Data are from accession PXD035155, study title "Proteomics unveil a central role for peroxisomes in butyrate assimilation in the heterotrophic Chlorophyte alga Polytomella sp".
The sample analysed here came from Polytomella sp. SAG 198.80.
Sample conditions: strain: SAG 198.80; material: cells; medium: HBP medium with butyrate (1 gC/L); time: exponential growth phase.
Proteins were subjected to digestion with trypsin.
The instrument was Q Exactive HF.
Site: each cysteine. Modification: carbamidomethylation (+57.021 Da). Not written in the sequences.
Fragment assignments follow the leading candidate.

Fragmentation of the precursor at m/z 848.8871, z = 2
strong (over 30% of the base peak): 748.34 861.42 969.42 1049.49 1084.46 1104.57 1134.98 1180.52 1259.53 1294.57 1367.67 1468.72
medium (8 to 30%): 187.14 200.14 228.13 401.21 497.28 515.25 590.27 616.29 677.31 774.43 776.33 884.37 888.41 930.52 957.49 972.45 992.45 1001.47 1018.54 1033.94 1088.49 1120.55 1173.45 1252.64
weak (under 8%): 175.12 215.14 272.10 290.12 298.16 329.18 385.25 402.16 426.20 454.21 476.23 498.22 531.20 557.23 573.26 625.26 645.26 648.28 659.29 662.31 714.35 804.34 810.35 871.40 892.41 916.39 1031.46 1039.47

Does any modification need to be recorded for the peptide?
No, none to report.

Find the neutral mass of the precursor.
The calculation (m/z − 1.00728) × 2 returns 1695.760 Da.

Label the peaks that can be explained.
{"y4": 476.23, "y5": 590.27, "y6": 677.31, "y7": 748.34, "y8": 861.42, "y9": 992.45, "y10": 1049.49, "y11": 1180.52, "y12": 1294.57, "b3": 290.12, "b6": 648.28, "y2-H2O": 200.14, "y3-H2O": 329.18, "y6-H2O": 659.29, "b3-H2O": 272.10, "int ASNE": 402.16}

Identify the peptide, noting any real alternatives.
AMSLNMGMLASNEEAK (prob. 99%)

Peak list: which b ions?
b3 and b6.

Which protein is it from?
Uncharacterized protein (PPAR00522_LOCUS8147, A0A6U0UXS4, Polytomella parva), residues 177 to 192.

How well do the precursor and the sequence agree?
The calculated m/z is 848.8888, so the error is -2.0 ppm.